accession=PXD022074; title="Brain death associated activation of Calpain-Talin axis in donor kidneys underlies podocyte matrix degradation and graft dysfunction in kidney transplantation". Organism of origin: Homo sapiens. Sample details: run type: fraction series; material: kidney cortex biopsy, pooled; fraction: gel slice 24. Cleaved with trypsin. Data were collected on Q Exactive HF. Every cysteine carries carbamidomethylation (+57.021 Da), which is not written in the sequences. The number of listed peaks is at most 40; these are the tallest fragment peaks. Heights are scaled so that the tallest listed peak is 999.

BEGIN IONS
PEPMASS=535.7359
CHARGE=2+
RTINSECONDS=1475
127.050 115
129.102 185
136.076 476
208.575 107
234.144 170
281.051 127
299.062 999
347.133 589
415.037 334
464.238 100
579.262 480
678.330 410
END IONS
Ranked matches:
1. GDGYVDTESK, good
PTMs: none; Molecular formula: C44H67N11O20; Theoretical neutral mass: 1069.4564 Da; Share of listed intensity explained: 44%; Protein: Selenoprotein W (SELENOW, P63302); Protein positions: 63-72; Protein's organism: Homo sapiens
Identified fragments: 234.144 y2, 464.238 y4, 579.262 y5, 678.330 y6, 129.102 y1-H2O, 136.076 immonium Y